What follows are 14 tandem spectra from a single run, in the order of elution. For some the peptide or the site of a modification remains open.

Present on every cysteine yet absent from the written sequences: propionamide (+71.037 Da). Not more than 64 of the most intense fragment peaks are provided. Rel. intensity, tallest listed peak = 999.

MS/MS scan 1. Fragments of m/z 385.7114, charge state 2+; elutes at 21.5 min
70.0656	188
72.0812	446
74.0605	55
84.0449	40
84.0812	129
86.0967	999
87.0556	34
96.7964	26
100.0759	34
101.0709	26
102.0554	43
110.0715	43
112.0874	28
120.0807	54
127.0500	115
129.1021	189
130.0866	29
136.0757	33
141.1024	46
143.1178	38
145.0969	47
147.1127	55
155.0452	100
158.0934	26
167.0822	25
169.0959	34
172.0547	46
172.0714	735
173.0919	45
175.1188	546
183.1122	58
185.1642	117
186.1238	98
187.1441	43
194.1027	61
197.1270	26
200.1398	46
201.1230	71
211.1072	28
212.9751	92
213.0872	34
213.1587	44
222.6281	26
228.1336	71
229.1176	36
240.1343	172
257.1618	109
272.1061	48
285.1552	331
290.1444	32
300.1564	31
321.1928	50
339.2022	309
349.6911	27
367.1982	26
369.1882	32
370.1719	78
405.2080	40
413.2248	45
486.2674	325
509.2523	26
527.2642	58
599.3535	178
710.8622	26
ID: GNLVPDR
Chance of being right: 0.90
Stretches of unproven order: G1-N2, V4-P5
Fragment annotation: y1 = 175.1188, y2 = 290.1444, y4 = 486.2674, y5 = 599.3535, b2 = 172.0714, b3 = 285.1552, y1-NH3 = 158.0934, y3-H2O = 369.1882, y3-NH3 = 370.1719, b2-NH3 = 155.0452, b4-NH3 = 367.1982, a3 = 257.1618, int(LV-CO) = 185.1642, int(VP) = 197.1270, int(NL-CO) = 200.1398, int(PD) = 213.0872, int(LV) = 213.1587, int(NL) = 228.1336, imm. P = 70.0656, imm. V = 72.0812, imm. L/I = 86.0967, imm. N = 87.0556, imm. R-NH3 = 112.0874

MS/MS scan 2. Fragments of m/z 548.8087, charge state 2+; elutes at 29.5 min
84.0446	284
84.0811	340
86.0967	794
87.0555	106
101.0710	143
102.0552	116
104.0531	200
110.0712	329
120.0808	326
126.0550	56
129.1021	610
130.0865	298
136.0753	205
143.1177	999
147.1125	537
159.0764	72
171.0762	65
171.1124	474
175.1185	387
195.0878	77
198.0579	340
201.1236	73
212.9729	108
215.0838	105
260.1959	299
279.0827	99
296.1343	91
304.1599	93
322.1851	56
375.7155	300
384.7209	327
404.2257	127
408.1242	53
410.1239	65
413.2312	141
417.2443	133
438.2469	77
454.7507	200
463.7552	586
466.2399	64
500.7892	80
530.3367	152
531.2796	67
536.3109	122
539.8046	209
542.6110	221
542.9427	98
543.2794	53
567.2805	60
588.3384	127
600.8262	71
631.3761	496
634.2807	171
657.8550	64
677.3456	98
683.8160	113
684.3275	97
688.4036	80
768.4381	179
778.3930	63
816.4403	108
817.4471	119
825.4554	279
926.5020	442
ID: GITGHTLLER
Chance of being right: 0.99
Stretches of unproven order: G1-I2, T6-L7
Fragment annotation: y1 = 175.1185, y2 = 304.1599, y3 = 417.2443, y5 = 631.3761, y6 = 768.4381, y6²⁺ = 384.7209, y7 = 825.4554, y7²⁺ = 413.2312, y8 = 926.5020, y8²⁺ = 463.7552, b2 = 171.1124, b5 = 466.2399, y6-H2O²⁺ = 375.7155, y7-H2O²⁺ = 404.2257, y8-H2O²⁺ = 454.7507, a2 = 143.1177, a5 = 438.2469, p-H2O²⁺ = 539.8046, int(TG) = 159.0764, int(GH) = 195.0878, int(TGH) = 296.1343, imm. E-H2O = 84.0446, imm. L/I = 86.0967, imm. E = 102.0552, imm. H = 110.0712

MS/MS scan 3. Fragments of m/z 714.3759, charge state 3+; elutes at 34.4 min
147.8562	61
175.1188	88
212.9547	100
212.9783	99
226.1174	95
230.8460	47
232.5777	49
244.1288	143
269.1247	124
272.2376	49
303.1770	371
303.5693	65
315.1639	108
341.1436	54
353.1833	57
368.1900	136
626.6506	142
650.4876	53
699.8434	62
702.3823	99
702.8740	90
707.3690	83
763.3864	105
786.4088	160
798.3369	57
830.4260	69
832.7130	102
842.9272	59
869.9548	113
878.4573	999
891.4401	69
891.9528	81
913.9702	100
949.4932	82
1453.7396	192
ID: GSVAAPSPAPGPALRPAPEDQR
Chance of being right: 0.90
Stretches of unproven order: G1-V3, P6-S7, P8-A9, P10-D20
Fragment annotation: y1 = 175.1188, y2 = 303.1770, y13²⁺ = 702.3823, y15²⁺ = 786.4088, y17²⁺ = 878.4573, y18²⁺ = 913.9702, y19²⁺ = 949.4932, b3 = 244.1288, b4 = 315.1639, y17-NH3²⁺ = 869.9548, b3-H2O = 226.1174, b5-H2O = 368.1900, int(APSP) = 353.1833

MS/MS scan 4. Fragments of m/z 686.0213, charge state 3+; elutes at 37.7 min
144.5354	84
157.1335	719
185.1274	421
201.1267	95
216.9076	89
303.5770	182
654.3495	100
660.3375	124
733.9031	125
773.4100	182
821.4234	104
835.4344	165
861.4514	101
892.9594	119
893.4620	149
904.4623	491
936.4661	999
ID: ALSDGM[Oxidation]SGPRPVVLSGPSGAGK
Chance of being right: 0.60
Fragment annotation: y8 = 660.3375, y9 = 773.4100, y18²⁺ = 835.4344, y19²⁺ = 892.9594, y20²⁺ = 936.4661, b2 = 185.1274, y20-CH4SO²⁺ = 904.4623, a2 = 157.1335, y19²⁺ isotope = 893.4620

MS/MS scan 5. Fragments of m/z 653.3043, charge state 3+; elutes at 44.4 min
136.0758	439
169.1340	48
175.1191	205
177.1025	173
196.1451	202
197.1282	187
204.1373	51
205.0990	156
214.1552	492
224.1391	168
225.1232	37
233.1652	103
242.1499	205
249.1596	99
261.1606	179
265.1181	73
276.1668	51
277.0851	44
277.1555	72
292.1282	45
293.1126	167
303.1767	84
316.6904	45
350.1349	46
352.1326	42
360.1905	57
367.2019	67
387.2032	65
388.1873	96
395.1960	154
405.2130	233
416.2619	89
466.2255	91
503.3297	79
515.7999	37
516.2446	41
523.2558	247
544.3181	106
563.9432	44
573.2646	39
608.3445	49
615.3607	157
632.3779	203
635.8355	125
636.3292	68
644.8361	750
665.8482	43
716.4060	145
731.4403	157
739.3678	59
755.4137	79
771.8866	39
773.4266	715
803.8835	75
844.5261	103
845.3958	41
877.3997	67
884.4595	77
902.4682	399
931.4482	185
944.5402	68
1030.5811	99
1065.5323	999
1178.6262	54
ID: GFM[Oxidation]EM[Oxidation]DGQGELVESLKR
Chance of being right: 0.99
Stretches of unproven order: G1-F2, G7-Q8, G9-E10, S14-K16
Fragment annotation: y1 = 175.1191, y4 = 503.3297, y5 = 632.3779, y5²⁺ = 316.6904, y6 = 731.4403, y7 = 844.5261, y9 = 1030.5811, y9²⁺ = 515.7999, y11²⁺ = 608.3445, y12²⁺ = 665.8482, y13²⁺ = 739.3678, y14²⁺ = 803.8835, y15²⁺ = 877.3997, b2 = 205.0990, b3 = 352.1326, y14-CH4SO²⁺ = 771.8866, a2 = 177.1025

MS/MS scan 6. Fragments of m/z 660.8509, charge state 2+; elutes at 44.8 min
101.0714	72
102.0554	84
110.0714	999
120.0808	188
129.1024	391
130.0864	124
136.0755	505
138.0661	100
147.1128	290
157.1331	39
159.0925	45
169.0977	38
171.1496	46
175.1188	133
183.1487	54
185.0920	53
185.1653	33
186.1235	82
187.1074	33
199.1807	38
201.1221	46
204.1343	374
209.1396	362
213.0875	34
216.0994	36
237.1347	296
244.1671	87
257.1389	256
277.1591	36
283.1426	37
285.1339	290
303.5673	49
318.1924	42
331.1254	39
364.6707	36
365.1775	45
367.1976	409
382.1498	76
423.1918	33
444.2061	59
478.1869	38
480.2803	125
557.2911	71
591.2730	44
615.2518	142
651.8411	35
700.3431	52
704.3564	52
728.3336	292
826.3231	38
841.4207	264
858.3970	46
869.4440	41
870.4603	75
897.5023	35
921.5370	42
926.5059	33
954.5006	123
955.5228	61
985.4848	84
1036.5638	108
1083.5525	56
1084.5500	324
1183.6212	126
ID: HFDSQIIIYGK
Chance of being right: 0.99
Stretches of unproven order: H1-F2, S4-Q5
Fragment annotation: y1 = 147.1128, y2 = 204.1343, y3 = 367.1976, y4 = 480.2803, y8 = 921.5370, y9 = 1036.5638, b2 = 285.1339, b5 = 615.2518, b6 = 728.3336, b6²⁺ = 364.6707, b7 = 841.4207, b8 = 954.5006, y1-H2O = 129.1024, y1-NH3 = 130.0864, y2-H2O = 186.1235, y2-NH3 = 187.1074, b3-H2O = 382.1498, a2 = 257.1389, a6 = 700.3431, a8 = 926.5059, p-H2O²⁺ = 651.8411, int(SQ) = 216.0994, int(DSQ) = 331.1254, int(DSQI) = 444.2061, imm. Q = 101.0714, imm. H = 110.0714, imm. F = 120.0808, imm. Y = 136.0755

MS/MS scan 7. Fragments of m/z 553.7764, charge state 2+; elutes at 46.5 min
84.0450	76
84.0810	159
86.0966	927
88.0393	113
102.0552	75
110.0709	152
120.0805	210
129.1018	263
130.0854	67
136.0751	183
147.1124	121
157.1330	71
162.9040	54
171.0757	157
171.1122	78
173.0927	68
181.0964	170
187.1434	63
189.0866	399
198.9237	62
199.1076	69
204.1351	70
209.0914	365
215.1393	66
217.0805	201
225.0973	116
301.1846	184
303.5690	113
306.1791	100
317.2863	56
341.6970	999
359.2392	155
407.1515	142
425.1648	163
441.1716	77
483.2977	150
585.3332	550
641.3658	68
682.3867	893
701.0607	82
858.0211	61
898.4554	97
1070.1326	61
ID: [Gln->pyro-Glu]-QPDTPPELRA
Chance of being right: 0.90
Stretches of unproven order: Q1-P2, D3-T4, P6-E7, L8-A10
Fragment annotation: y3 = 359.2392, y5 = 585.3332, y6 = 682.3867, y6²⁺ = 341.6970, y8 = 898.4554, b2 = 209.0914, b4 = 425.1648, b4-H2O = 407.1515, a1 = 84.0450, a2 = 181.0964, int(TP-CO) = 171.1122, int(DT-CO) = 189.0866, int(TP) = 199.1076, int(DT) = 217.0805, imm. L/I = 86.0966, imm. D = 88.0393, imm. E = 102.0552

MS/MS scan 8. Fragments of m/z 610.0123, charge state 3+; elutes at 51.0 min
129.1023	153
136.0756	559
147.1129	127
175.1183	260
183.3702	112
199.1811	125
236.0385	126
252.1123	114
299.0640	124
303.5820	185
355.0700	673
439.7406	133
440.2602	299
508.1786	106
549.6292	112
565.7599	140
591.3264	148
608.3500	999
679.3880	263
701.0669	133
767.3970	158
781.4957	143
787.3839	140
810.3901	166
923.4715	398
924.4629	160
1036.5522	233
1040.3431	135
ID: YPHAAVNGLLLAPAPAPR
Chance of being right: 0.90
Stretches of unproven order: Y1-G8, P13-A14, P15-P17
Fragment annotation: y1 = 175.1183, y4 = 440.2602, y6 = 608.3500, y7 = 679.3880, b8 = 810.3901, b9 = 923.4715, b10 = 1036.5522, y6-NH3 = 591.3264, imm. Y = 136.0756

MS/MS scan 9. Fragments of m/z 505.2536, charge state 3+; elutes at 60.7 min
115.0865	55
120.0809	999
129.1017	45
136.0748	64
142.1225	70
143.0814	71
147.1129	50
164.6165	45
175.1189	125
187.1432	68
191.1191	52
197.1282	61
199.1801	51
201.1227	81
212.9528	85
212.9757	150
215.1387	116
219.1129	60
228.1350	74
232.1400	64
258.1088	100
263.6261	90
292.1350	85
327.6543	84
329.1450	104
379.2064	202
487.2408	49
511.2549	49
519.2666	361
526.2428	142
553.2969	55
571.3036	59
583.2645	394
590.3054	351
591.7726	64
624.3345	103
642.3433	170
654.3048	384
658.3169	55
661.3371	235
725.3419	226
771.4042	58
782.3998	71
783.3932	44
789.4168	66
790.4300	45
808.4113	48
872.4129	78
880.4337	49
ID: LTVQEAFAAGM[Oxidation]FGR
Chance of being right: 0.99
Stretches of unproven order: L1-T2, V3-E5
Fragment annotation: y1 = 175.1189, y2 = 232.1400, y3 = 379.2064, y4 = 526.2428, y4²⁺ = 263.6261, y5 = 583.2645, y5²⁺ = 292.1350, y6 = 654.3048, y6²⁺ = 327.6543, y7 = 725.3419, y8 = 872.4129, b2 = 215.1387, b5 = 571.3036, b6 = 642.3433, b7 = 789.4168, y5-CH4SO = 519.2666, y6-CH4SO = 590.3054, y7-CH4SO = 661.3371, y8-CH4SO = 808.4113, y11-H2O²⁺ = 591.7726, b2-H2O = 197.1282, b5-H2O = 553.2969, b6-H2O = 624.3345, b7-H2O = 771.4042, a2 = 187.1432, int(AA-CO) = 115.0865, int(AA) = 143.0814, int(AF-CO) = 191.1191, int(TV) = 201.1227, int(AF) = 219.1129, int(VQ) = 228.1350, int(QE) = 258.1088, int(QEA) = 329.1450, imm. F = 120.0809

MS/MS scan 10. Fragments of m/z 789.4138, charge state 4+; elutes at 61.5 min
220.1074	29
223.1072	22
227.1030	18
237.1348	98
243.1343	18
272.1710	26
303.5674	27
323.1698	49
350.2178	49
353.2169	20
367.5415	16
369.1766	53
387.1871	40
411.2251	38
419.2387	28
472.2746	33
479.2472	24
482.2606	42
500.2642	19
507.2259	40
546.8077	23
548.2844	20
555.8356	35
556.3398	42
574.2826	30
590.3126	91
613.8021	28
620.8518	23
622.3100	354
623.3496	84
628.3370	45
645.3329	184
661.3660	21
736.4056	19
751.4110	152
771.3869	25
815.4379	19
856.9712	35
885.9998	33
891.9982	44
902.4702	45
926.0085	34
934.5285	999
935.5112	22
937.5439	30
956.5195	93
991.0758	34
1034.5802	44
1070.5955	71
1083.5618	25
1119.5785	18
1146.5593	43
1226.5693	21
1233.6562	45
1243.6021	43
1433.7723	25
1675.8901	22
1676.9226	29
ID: VHLESLGLSRPSPQPLAEPPM[Oxidation]SGLPEFPR
Chance of being right: 0.99
Stretches of unproven order: V1-H2, E4-G7, L8-R10, P11-Q14, P15-A17, P20-M21, G23-L24, P28-R29
Fragment annotation: y2 = 272.1710, y3 = 419.2387, y4 = 548.2844, y5 = 645.3329, y5²⁺ = 323.1698, y7 = 815.4379, y8 = 902.4702, y10 = 1146.5593, y11 = 1243.6021, y11²⁺ = 622.3100, b2 = 237.1348, b3 = 350.2178, b7 = 736.4056, b10²⁺ = 546.8077, b14²⁺ = 751.4110, b17²⁺ = 891.9982, b18²⁺ = 956.5195, y11-NH3 = 1226.5693, y11-CH4SO²⁺ = 590.3126, y11-NH3²⁺ = 613.8021, b6-H2O = 661.3660, int(ESLG) = 387.1871, int(PLAE) = 411.2251

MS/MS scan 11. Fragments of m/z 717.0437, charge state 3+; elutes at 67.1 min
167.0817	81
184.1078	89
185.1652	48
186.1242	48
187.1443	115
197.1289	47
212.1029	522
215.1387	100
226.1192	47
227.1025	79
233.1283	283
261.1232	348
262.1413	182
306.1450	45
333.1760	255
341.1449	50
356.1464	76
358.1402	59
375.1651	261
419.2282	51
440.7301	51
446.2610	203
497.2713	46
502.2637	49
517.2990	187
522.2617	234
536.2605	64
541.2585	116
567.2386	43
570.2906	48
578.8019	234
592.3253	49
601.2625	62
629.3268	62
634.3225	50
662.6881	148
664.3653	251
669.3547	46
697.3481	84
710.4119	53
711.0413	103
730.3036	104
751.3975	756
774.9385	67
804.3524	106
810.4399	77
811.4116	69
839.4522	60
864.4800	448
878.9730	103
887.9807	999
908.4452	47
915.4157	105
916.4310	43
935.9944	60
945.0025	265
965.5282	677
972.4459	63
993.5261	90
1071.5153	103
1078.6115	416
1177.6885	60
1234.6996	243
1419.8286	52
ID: YPNPEEGKGVLTLSFALADK
Chance of being right: 0.99
Stretches of unproven order: G7-K8, D19-K20
Fragment annotation: y2 = 262.1413, y3 = 333.1760, y4 = 446.2610, y5 = 517.2990, y6 = 664.3653, y7 = 751.3975, y8 = 864.4800, y9 = 965.5282, y10 = 1078.6115, y11 = 1177.6885, y12 = 1234.6996, y14 = 1419.8286, y14²⁺ = 710.4119, y15²⁺ = 774.9385, y16²⁺ = 839.4522, y17²⁺ = 887.9807, y17³⁺ = 592.3253, y18²⁺ = 945.0025, y19²⁺ = 993.5261, y19³⁺ = 662.6881, b2 = 261.1232, b3 = 375.1651, b5 = 601.2625, b6 = 730.3036, b8 = 915.4157, b9 = 972.4459, b10 = 1071.5153, b10²⁺ = 536.2605, y17-H2O²⁺ = 878.9730, b3-NH3 = 358.1402, b12-H2O²⁺ = 634.3225, a2 = 233.1283, p-H2O³⁺ = 711.0413, int(PN-CO) = 184.1078, int(GK) = 186.1242, int(LT-CO) = 187.1443, int(LT-H2O) = 197.1289, int(PN) = 212.1029, int(LT) = 215.1387, int(PE) = 227.1025, int(SFA) = 306.1450, int(NPE) = 341.1449, int(PEE) = 356.1464, int(LSFA) = 419.2282, int(PEEGK) = 541.2585, int(PNPEE) = 567.2386

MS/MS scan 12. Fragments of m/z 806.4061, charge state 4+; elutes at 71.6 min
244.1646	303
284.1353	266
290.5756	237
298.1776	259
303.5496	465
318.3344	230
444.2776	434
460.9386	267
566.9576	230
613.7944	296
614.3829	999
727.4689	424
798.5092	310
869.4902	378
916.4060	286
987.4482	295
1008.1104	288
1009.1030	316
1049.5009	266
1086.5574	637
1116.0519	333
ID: TTIEAM[Oxidation]AAVFGGTQSLHTNSFDEALGLPTVK
Chance of being right: 0.60
Fragment annotation: y4 = 444.2776, y6 = 614.3829, y7 = 727.4689, y8 = 798.5092, y21²⁺ = 1086.5574, b3-H2O = 298.1776

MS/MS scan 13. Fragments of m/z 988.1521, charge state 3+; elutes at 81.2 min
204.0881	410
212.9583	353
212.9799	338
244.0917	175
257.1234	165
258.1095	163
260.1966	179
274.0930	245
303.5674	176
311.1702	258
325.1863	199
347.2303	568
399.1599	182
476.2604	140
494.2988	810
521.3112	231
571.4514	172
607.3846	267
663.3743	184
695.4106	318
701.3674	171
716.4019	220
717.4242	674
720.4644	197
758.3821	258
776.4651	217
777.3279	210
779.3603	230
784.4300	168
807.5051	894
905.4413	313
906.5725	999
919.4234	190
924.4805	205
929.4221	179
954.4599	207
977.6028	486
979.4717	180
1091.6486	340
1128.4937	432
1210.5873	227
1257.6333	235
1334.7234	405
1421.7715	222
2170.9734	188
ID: LSDFGQETSYIEGNSDQNAVSLIFSLK
Chance of being right: 0.99
Stretches of unproven order: L1-E7, T8-Y10, I11-N14, D16-Q17, L26-K27
Fragment annotation: y2 = 260.1966, y3 = 347.2303, y4 = 494.2988, y5 = 607.3846, y6 = 720.4644, y7 = 807.5051, y8 = 906.5725, y9 = 977.6028, y10 = 1091.6486, y12 = 1334.7234, y13 = 1421.7715, b7 = 777.3279, b10 = 1128.4937, int(DQ) = 244.0917, int(QE) = 258.1095

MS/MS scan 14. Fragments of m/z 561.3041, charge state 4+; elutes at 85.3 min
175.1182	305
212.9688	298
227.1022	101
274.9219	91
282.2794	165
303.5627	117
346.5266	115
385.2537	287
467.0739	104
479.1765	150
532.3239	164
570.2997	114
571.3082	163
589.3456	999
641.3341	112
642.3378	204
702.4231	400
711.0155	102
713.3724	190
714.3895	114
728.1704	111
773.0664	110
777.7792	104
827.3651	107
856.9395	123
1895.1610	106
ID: VDDPETAVKELETLLGFPLR
Chance of being right: 0.90
Stretches of unproven order: V1-V8, K9-L14, P18-L19
Fragment annotation: y1 = 175.1182, y3 = 385.2537, y4 = 532.3239, y5 = 589.3456, y6 = 702.4231, b8 = 827.3651, int(PE) = 227.1022

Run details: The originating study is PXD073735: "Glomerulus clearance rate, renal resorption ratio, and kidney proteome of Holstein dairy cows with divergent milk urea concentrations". The material is from Bos taurus. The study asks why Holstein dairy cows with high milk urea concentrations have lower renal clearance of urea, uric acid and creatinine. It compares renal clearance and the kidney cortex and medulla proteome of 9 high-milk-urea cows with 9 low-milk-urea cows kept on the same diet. Conditions of this sample: strain: German Holstein; material: kidney cortex and medulla; medium: total mixed ration, 15% crude protein. Enzyme: trypsin. Data were collected on Q Exactive HF.